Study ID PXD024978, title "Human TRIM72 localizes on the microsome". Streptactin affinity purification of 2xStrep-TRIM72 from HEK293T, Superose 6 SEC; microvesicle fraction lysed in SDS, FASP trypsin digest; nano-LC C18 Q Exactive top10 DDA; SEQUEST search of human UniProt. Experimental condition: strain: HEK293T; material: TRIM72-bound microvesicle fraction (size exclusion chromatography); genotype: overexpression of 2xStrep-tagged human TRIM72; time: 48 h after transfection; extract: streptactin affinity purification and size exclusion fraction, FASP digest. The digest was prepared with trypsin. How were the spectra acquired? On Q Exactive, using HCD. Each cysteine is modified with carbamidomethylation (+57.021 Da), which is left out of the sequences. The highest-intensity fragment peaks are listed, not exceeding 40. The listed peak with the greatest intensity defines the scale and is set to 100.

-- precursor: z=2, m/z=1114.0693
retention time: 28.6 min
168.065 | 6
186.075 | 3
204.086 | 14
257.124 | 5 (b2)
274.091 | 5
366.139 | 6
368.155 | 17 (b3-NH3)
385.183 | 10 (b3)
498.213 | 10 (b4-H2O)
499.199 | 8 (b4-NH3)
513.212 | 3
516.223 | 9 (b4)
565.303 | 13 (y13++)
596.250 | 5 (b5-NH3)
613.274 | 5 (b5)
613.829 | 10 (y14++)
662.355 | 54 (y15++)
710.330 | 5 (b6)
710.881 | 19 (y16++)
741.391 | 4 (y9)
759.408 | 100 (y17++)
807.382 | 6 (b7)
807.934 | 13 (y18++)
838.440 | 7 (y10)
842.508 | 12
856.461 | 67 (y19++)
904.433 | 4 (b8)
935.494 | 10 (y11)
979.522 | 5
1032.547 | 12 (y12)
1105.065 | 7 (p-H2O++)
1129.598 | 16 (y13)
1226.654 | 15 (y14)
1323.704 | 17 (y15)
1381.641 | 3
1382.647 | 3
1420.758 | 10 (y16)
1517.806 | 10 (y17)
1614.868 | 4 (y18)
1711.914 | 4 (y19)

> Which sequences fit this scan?
1. QQQMPPPPPPPPPPPPAGGTGGK | confident